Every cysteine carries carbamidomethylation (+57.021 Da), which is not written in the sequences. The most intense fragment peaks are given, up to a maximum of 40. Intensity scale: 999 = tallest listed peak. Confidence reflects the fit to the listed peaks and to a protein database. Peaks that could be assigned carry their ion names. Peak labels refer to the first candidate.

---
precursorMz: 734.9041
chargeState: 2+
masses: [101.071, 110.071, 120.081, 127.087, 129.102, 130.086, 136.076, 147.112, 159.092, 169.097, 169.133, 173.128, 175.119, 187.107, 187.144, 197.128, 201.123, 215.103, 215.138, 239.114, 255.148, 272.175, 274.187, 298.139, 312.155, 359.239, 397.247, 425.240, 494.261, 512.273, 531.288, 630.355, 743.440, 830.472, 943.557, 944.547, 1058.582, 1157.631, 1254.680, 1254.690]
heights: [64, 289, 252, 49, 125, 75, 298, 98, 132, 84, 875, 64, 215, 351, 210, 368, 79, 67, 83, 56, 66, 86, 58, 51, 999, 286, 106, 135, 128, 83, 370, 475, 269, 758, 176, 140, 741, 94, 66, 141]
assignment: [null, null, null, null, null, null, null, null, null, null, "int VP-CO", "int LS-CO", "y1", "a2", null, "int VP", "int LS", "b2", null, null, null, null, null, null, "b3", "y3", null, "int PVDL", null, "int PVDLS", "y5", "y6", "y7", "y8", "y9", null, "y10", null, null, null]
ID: DVPVDLSIVGDIAR
Reliability: 0.99
Theoretical neutral mass: 1467.7933 Da | Observed mass: 1467.794 Da

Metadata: Proteolysis was carried out with trypsin. Instrument = Q Exactive. Peaks come from MaxQuant's processed lists, in which most multiply charged fragments are given as 1+.